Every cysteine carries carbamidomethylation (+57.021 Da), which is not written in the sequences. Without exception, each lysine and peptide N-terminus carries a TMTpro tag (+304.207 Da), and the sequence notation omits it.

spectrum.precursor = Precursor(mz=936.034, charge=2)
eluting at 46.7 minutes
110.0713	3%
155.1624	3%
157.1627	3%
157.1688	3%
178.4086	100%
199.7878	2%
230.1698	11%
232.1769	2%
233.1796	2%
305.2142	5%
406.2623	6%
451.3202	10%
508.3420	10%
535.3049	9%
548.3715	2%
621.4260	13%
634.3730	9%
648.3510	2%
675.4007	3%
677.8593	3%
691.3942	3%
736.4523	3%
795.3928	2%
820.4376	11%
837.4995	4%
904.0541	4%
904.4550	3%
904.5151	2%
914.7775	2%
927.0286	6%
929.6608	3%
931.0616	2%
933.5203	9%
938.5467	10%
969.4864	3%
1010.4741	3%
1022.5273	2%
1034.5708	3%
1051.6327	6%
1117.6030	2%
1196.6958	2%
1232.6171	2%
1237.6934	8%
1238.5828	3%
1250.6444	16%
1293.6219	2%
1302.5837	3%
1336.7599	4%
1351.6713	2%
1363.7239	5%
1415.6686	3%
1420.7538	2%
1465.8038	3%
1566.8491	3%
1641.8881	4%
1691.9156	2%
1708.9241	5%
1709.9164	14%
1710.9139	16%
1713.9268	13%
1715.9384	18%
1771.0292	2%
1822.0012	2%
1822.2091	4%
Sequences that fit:
* TEVGEITTDLGK [0.99]
Modifications: only the fixed ones
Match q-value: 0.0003
Organism: Homo sapiens
Neutral mass: 1870.053 Da
Order not shown by the fragments: none
Fragment ions:
y1 +K	451.3202
y2 +G	508.3420
y3 +L	621.4260
y4 +D	736.4523
y5 +T	837.4995
y6 +T	938.5467
y7 +I	1051.6327
y9 +GE	1237.6934
y10 +V	1336.7599
y11 +E	1465.8038
b1 +T	406.2623
b2 +E	535.3049
b3 +V	634.3730
b4 +G	691.3942
b5 +E	820.4376
b6 +I	933.5203
b7 +T	1034.5708
b9 +TD	1250.6444
b10 +L	1363.7239
b11 +G	1420.7538
b8-H2O	1117.6030
precursor-H2O^2	927.0286
tag ion	305.2142

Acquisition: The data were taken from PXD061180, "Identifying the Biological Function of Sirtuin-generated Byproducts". Sampled organism(s): Homo sapiens. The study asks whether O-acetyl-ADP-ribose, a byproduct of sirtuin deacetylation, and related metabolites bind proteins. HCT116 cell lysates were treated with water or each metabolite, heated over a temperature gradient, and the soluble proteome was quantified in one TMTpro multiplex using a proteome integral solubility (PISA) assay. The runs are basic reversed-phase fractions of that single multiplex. The sample: strain: HCT116; material: cell lysate; extract: soluble fraction after 48-58 °C heat gradient; multiplexed treatments: water control, O-acetyl-ADP-ribose, ADP-ribose, nicotinamide, NAD, AMP (1 mM each). enzyme=trypsin. The measurements used Orbitrap Fusion Lumos as the mass spectrometer and HCD for fragmentation.